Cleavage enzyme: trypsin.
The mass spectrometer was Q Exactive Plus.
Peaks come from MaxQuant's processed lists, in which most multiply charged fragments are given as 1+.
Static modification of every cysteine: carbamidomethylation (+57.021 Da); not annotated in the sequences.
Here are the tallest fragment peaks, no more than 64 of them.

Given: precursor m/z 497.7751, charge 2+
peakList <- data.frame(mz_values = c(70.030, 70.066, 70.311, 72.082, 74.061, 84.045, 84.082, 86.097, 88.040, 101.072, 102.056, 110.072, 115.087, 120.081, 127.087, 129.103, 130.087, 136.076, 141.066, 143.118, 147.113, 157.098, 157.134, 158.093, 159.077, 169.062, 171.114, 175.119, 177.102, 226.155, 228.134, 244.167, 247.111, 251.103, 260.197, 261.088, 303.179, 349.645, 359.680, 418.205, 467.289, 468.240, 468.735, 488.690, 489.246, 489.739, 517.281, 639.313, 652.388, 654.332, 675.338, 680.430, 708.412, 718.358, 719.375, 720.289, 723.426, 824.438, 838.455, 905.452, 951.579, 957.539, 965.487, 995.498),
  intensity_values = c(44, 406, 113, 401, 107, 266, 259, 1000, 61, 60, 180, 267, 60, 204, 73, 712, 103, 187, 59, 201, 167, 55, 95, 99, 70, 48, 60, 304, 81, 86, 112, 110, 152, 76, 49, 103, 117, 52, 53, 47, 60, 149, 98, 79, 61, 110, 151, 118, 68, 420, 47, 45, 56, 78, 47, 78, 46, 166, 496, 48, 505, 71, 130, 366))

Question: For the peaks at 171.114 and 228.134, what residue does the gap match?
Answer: The spacing of 57.020 matches glycine (G), whose residue mass is 57.021.

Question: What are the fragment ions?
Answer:
y1	175.119
y3	303.179
y4	418.205
y6	654.332
y8	824.438
b2	171.114
b3	228.134
y1-NH3	158.093
a2	143.118
imm V	72.082
imm L/I	86.097
imm D	88.040
imm H	110.072

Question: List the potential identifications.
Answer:
  GLGLHVDGAR: 0.99

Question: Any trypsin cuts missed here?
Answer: Missed cleavages: none.

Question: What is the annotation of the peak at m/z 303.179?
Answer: What appears at m/z 303.179 is y3, namely the last 3 residues (GAR), charge 1+.

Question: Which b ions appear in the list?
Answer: b2 and b3.